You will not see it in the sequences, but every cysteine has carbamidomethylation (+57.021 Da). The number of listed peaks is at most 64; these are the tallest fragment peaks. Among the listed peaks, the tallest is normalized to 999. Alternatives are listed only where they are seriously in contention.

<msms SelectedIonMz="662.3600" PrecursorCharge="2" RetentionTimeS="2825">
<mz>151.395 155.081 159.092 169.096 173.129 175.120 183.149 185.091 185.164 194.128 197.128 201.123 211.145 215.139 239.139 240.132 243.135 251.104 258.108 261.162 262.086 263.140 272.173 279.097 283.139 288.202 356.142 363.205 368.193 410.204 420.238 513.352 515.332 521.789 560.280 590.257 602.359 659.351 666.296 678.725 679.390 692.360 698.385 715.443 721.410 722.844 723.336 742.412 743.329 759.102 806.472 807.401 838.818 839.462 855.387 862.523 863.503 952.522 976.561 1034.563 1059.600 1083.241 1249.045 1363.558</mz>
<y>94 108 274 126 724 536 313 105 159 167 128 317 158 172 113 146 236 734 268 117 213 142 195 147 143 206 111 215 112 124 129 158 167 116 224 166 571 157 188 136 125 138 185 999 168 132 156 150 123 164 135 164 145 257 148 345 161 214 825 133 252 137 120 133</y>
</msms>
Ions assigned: y1 +R = 175.120, y2 +L = 288.202, y4 +NI = 515.332, y5 +S = 602.359, y6 +L = 715.443, y7 +F = 862.523, y8 +N = 976.561, b2 +SL = 201.123, y9-CH4SO = 1059.600, a2 = 173.129
Assignment: SLM[Oxidation]NFLSNILR (0.99)
Modifications: oxidation on M3
Molecular formula: C58H98N16O17S
Theoretical neutral mass: 1322.7017 Da
Mass error: +2.9 ppm
Matched intensity: 35%
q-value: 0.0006
Order not fixed by the main ion series: S1-L2, N8-I9

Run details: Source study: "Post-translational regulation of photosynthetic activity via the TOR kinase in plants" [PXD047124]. The sample was obtained from Nicotiana benthamiana. Proteins were cut into peptides with trypsin. Spectra from Q Exactive, fragmentation method HCD.